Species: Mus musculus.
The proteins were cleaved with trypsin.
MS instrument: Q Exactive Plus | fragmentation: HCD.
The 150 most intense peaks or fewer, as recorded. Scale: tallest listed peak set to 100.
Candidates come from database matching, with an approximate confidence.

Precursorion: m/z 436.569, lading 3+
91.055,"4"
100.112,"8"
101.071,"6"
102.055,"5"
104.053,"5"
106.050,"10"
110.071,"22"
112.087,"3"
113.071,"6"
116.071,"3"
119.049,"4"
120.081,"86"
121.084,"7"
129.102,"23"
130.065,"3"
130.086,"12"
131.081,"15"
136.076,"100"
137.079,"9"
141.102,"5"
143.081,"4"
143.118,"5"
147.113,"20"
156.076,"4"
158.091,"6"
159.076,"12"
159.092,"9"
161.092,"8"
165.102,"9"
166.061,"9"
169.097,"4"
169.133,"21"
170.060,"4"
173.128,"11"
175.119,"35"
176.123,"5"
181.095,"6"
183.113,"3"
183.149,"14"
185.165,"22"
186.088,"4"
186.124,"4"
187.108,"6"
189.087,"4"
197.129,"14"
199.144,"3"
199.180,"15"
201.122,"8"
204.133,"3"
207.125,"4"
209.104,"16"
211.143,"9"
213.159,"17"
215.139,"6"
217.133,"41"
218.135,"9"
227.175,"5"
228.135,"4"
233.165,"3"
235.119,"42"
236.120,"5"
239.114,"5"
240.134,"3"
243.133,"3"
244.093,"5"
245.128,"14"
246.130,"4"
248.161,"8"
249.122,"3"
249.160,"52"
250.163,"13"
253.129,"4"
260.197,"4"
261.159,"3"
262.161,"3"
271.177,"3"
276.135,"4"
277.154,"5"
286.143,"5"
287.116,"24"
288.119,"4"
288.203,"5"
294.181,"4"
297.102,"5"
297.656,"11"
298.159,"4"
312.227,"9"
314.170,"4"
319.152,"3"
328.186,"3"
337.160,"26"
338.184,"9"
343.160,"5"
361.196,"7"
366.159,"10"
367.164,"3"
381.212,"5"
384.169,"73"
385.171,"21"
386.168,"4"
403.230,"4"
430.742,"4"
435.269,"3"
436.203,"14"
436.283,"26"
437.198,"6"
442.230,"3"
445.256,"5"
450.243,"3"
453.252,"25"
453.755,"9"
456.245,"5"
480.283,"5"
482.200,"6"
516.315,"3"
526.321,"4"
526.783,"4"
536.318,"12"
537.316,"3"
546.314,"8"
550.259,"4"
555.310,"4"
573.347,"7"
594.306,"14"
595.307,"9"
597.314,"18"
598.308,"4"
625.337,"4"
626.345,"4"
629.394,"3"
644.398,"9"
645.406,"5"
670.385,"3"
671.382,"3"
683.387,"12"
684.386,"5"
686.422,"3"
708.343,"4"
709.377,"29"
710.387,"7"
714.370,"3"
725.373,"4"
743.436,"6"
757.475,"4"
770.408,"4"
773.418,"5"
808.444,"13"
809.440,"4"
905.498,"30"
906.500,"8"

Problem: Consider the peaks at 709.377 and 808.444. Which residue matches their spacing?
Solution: Spacing 99.067 -> valine (V), residue mass 99.068.

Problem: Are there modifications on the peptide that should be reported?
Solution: Yes, the peptide has carbamidomethylation on K8.

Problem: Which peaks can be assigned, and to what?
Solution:
  175.119 y1 +R
  361.196 y2 +W
  546.314 y3 +K[+57.0215]
  709.377 y4 +Y
  808.444 y5 +V
  905.498 y6 +P
  453.252 y6^2+
  526.783 y7^2+ +F
  159.076 b2 +AS
  158.091 y1-NH3
  131.081 a2
  228.135 a3
  112.087 R-NH3 immonium
  120.081 F immonium
  136.076 Y immonium
  159.092 W immonium
  121.084 F immonium M+1
  137.079 Y immonium M+1
  176.123 y1 M+1
  453.755 y6^2+ M+1
  809.440 y5 M+1
  906.500 y6 M+1

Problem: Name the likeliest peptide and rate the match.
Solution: {"ASPFPVYK[+57.0215]WR": "very likely, 90%"}